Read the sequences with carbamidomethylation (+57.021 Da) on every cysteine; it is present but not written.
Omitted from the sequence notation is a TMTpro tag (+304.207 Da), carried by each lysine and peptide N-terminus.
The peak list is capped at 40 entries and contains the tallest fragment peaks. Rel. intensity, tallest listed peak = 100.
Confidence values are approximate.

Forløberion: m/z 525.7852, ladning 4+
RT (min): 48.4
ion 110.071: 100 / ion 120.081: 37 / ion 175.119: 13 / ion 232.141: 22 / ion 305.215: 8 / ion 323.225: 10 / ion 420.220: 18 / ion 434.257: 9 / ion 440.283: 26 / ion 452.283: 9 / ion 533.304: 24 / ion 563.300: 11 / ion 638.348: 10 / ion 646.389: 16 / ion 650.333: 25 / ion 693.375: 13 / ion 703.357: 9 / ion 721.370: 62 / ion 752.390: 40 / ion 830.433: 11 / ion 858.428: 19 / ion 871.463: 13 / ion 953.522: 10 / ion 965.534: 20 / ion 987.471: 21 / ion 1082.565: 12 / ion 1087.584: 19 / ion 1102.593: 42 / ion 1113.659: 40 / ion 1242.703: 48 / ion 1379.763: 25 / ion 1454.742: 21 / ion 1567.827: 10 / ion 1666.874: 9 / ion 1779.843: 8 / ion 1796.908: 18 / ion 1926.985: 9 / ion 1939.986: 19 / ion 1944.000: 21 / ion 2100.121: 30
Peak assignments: 110.071 = immonium H, 1102.593 = y(7), 752.390 = b(4), 120.081 = immonium F, 2100.121 = p, 232.141 = y(2), 965.534 = y(6), 175.119 = y(1), 638.348 = b(3), 452.283 = b(1), 305.215 = whole tag
Call: FEGNFVHGEKN(+0.98)GR
Est. probability: 95%
Mods: deamidation on N11
Elemental formula: C81[13C]14H144N22[15N]4O27
Calculated monoisotopic mass: 2099.1045 Da
Bond coverage: 7 of 12
Precursor neutral mass: 2099.112 Da
Residues whose order the peaks leave open: E2-G3, F5-V6, G8-N11

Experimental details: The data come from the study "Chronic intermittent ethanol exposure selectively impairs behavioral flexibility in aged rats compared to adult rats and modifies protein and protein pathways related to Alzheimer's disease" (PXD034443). The biological material was derived from Rattus norvegicus. Experimental condition: material: hippocampus; time: young adult (8 weeks old at start); tmt mix: ethanol gavage and water gavage rats; fraction: 2. The proteins had been digested by trypsin. The measurements were made on Q Exactive HF.